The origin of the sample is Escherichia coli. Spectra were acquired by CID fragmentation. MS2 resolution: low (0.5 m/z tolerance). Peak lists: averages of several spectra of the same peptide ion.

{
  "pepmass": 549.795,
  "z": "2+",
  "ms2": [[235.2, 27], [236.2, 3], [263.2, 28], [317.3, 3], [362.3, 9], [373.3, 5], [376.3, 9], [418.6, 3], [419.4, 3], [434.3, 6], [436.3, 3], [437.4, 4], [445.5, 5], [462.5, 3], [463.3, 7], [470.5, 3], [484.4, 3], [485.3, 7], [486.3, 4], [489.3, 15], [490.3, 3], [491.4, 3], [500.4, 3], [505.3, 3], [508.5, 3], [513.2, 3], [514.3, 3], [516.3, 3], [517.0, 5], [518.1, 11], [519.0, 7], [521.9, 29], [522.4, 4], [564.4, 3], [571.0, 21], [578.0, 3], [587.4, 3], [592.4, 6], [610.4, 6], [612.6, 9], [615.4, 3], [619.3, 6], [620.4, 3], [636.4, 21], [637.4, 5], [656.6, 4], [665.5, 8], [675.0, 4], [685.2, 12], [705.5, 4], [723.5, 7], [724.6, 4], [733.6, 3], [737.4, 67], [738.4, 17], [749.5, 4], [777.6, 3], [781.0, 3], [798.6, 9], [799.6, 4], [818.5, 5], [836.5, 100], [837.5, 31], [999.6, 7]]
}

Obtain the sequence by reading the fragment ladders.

Precursor at m/z 549.795 and 2+, hence neutral mass 1097.575 Da.

Starting from water plus a proton (19.018), the y series reads from the C-terminus:
y? 376.3: +357.3 = an unresolved gap
y? 489.3: +113.0 = L/I
y? 636.4: +147.1 = F
y? 737.4: +101.0 = T
y? 836.5: +99.1 = V
y? 999.6: +163.1 = Y
From: last y ion; to: whole peptide (MH+); difference: 99.0 = V

b ladder as read from the N-terminus, with a proton (1.007) as the base:
b2 263.2: +262.2 = possibly D + F, or D + M(+15.99), or M + M, or V + Y (order not shown)
b3 362.3: +99.1 = V
b4 463.3: +101.0 = T
b5 610.4: +147.1 = F
b6 723.5: +113.1 = L/I
Final b -> MH+ less water: 357.1 = an unresolved gap

What the steps support is VYVTFL{357.3}; they leave the rest open. Leu and Ile weigh the same, so both are written L.

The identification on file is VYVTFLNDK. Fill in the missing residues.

- NDK: calculated 357.165, observed 357.3
Whole peptide: calculated 1097.576 Da, measured 1097.575.

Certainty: firm
What each peak is: a2 235.2, b2 263.2, b3 362.3, y3 376.3, b4 463.3, y4 489.3, y4 M+1 490.3, b5-H2O 592.4, b5 610.4, y5 636.4, y5 M+1 637.4, b6-H2O 705.5, b6 723.5, b6 M+1 724.6, y6 737.4, y6 M+1 738.4, y7-H2O 818.5, y7 836.5, y8 999.6